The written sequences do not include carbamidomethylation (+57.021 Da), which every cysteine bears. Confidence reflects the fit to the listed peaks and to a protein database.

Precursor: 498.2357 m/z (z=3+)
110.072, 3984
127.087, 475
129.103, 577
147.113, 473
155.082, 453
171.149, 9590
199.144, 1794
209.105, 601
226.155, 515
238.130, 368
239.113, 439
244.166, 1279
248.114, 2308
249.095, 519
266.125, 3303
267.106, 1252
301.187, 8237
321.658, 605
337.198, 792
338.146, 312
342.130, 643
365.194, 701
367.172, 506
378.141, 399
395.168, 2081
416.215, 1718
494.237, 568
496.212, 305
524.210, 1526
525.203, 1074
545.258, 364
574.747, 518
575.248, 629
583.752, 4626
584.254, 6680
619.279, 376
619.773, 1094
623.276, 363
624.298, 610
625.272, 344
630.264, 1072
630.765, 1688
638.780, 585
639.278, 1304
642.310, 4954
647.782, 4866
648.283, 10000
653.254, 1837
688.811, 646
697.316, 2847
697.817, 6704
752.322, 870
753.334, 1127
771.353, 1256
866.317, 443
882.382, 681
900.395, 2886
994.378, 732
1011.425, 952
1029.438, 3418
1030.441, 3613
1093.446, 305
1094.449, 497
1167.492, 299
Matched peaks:
mz,ion
110.07,Imm-H
127.09,GP-CO internal
129.10,y1-H2O
147.11,y1
155.08,GP internal
171.15,a2
199.14,b2
209.11,AH internal
226.16,y2-H2O
244.17,y2
266.13,GAH internal
301.19,y3
321.66,y6^2
338.15,AHE internal
342.13,PED internal
365.19,VGAH internal
395.17,GAHE internal
416.22,y4
545.26,y5
574.75,y10-H2O^2
575.25,y10-H2O^2 13C
583.75,y10^2
584.25,y10^2 13C
624.30,y6-H2O
625.27,b12^2
638.78,y12-H2O^2
642.31,y6
647.78,y12^2
697.32,y13^2
771.35,y7
882.38,y8-H2O
900.40,y8
1011.43,y9-H2O
1029.44,y9
1030.44,y9 13C
Interpretation: VVGAHEEEPEDGPK
Match confidence: 99%
Calculated monoisotopic mass: 1491.6842 Da | Intensity explained: 66% | Backbone bonds with an ion: 12 of 13 | Neutral mass: 1491.685 Da | Order taken from the database: G3-A4

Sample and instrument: The sample was prepared from Homo sapiens. Peptides were fragmented with HCD.